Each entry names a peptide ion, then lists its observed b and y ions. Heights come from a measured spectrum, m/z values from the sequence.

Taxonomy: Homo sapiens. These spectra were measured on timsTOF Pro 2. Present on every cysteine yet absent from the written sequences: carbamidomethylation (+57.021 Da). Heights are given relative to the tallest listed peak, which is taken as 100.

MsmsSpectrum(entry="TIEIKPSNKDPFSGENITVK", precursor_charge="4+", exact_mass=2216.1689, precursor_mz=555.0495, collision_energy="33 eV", mass=[352.203,457.266,460.313,546.290,760.420,847.452,883.488,994.520,1091.573], I=[43.3,43.3,31.5,100.0,35.4,29.1,20.1,44.9,39.8], ion=["y6^2","b4","y4","y10^2","y7","y8","b8","y9","y10"])

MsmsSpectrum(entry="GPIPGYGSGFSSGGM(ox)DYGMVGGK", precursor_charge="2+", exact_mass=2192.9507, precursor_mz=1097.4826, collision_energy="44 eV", mass=[261.156,268.166,360.224,365.218,548.286,585.303,711.349,826.376,933.446,1020.479,1107.510], I=[86.4,19.0,96.6,100.0,42.8,21.8,95.2,74.2,77.5,67.3,34.7], ion=["y3","b3","y4","b4","y6","b6","y7","y8","b10","b11","b12"])

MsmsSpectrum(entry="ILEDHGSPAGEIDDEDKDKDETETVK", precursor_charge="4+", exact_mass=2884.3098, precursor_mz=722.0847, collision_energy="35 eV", mass=[246.181,347.229,376.682,425.209,460.727,475.245,553.759,577.319,596.806,608.304,610.301,654.320,665.325,667.815,706.362,718.841,752.357,776.355,821.389,833.868,847.363,890.410,920.447,949.484,954.931,977.469,983.442,1018.961,1064.511,1067.487,1106.511,1192.606,1219.595], I=[35.4,27.3,24.2,42.5,30.2,35.8,32.8,18.7,31.6,22.9,24.9,23.0,18.0,31.1,19.7,38.0,82.2,18.3,11.8,100.0,18.9,45.3,23.2,10.3,37.6,17.2,46.4,29.6,16.9,26.6,41.9,14.6,11.4], ion=["y2","y3","b7^2","b8^2","b9^2","y8^2","b11^2","y5","y10^2","b5","b12^2","y11^2","b6","b13^2","y6","y12^2","b7","y13^2","y7","y14^2","b16^2","y15^2","b9","y8","y16^2","b10","y17^2","y18^2","y9","y19^2","b11","y10","b12"])

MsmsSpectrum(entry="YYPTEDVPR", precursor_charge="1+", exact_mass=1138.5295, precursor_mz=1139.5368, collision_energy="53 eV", mass=[272.172,371.240,525.234,813.410,868.372], I=[63.1,100.0,31.6,74.1,25.4], ion=["y2","y3","b4","y7","b7"])

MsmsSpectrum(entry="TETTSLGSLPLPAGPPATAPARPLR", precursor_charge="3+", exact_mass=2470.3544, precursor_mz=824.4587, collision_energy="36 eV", mass=[231.098,332.145,433.193,520.225,633.309,686.396,690.330,742.938,777.362,791.465,848.007,890.447,891.523,920.034,976.576,1020.092,1100.583,1121.139], I=[24.5,29.4,20.9,23.1,33.0,8.1,28.8,26.1,25.9,100.0,40.7,37.7,21.8,16.9,40.2,30.8,24.5,38.6], ion=["b2","b3","b4","b5","b6","y14^2","b7","y15^2","b8","y16^2","y17^2","b9","y18^2","y19^2","y20^2","y21^2","b11","y23^2"])

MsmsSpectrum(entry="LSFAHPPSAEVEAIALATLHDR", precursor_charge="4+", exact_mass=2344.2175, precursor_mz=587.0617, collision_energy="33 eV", mass=[356.690,413.233,427.205,540.289,556.288,605.333,641.337,712.374,825.458,837.425,896.495,908.462,1037.505,1136.573], I=[70.3,18.3,54.3,63.0,33.3,100.0,49.3,92.2,56.2,59.4,91.3,55.7,42.0,22.8], ion=["y6^2","y7^2","y3","y4","b5","y11^2","y5","y6","y7","b8","y8","b9","b10","b11"])

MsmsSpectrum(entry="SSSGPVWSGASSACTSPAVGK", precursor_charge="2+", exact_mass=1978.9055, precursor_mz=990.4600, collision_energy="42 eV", mass=[303.203,416.178,471.293,515.246,558.325,701.325,788.357,819.403,916.416,977.472,1279.595,1465.674], I=[100.0,74.2,79.9,88.7,72.3,37.7,55.3,27.7,33.3,80.5,18.2,30.2], ion=["y3","b5","y5","b6","y6","b7","b8","y8","b10","y10","y14","y15"])

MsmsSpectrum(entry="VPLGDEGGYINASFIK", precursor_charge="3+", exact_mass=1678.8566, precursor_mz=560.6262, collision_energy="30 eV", mass=[494.297,565.334,668.325,679.377,725.346,792.461,888.410], I=[63.5,54.5,51.3,100.0,83.1,19.0,63.5], ion=["y4","y5","b7","y6","b8","y7","b9"])

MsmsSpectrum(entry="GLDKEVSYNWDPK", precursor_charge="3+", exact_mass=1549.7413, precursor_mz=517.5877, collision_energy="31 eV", mass=[244.166,286.140,359.193,414.235,543.277,545.272,642.346,659.315,729.378,822.378,892.441,909.410,1006.484], I=[100.0,37.2,30.7,35.4,33.3,59.7,51.1,68.8,39.6,26.2,30.9,14.8,34.2], ion=["y2","b3","y3","b4","b5","y4","b6","y5","b7","y6","b8","y7","b9"])

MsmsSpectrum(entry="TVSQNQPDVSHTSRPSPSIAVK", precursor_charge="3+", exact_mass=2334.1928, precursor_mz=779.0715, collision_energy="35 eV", mass=[246.181,288.155,530.257,658.315,733.410,798.472,839.450,870.395,903.479,960.500,1024.530,1068.046], I=[66.7,71.6,39.1,70.0,44.0,49.4,100.0,37.9,60.1,37.5,69.5,49.8], ion=["y2","b3","b5","b6","y14^2","y8","y16^2","b8","y17^2","y18^2","y19^2","y20^2"])